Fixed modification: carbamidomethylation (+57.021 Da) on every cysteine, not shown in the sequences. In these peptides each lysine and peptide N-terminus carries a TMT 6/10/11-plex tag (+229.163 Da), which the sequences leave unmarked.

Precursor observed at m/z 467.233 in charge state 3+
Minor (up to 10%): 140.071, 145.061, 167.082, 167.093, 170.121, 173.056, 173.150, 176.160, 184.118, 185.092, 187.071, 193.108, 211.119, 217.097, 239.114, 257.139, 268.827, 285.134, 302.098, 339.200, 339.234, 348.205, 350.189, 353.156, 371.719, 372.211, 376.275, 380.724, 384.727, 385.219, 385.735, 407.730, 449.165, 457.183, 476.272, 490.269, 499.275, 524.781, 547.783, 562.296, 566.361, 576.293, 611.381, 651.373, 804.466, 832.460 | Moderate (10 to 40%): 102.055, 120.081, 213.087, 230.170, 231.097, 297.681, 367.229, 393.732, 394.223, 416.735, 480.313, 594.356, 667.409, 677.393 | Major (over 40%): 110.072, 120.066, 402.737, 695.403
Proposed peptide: HLNTHFN(+0.98)GET
Confidence in the match: confident
PTMs: deamidation on N7; Calculated monoisotopic mass: 1398.6731 Da; Intensity explained: 75%; Backbone bonds with an ion: 9 of 9; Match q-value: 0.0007; Residues the ladder does not order: none
Fragment matches:
  102.055 y(1)-H2O
  110.072 imm. H
  120.066 y(1)
  120.081 imm. F
  145.061 N(+0.98)G-CO internal
  173.056 N(+0.98)G internal
  184.118 b(1)++
  187.071 GE internal
  211.119 TH-CO internal
  230.170 tag ion
  231.097 y(2)-H2O
  239.114 TH internal
  257.139 HF-CO internal
  285.134 HF internal
  297.681 b(3)++
  302.098 N(+0.98)GE internal
  339.200 b(4)-H2O++
  339.234 a(1)
  348.205 b(4)++
  353.156 NTH internal
  367.229 b(1)
  407.730 b(5)-H2O++
  416.735 b(5)++
  449.165 FN(+0.98)GE internal
  457.183 HFN(+0.98)G internal
  480.313 b(2)
  490.269 b(6)++
  547.783 b(7)++
  566.361 a(3)
  576.293 b(8)++
  594.356 b(3)
  667.409 a(4)
  677.393 b(4)-H2O
  695.403 b(4)
  804.466 a(5)
  832.460 b(5)

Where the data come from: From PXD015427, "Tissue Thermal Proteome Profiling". Taxon: Rattus norvegicus. The proteins were cleaved with trypsin. The measurements used Q Exactive as the mass spectrometer and HCD for fragmentation.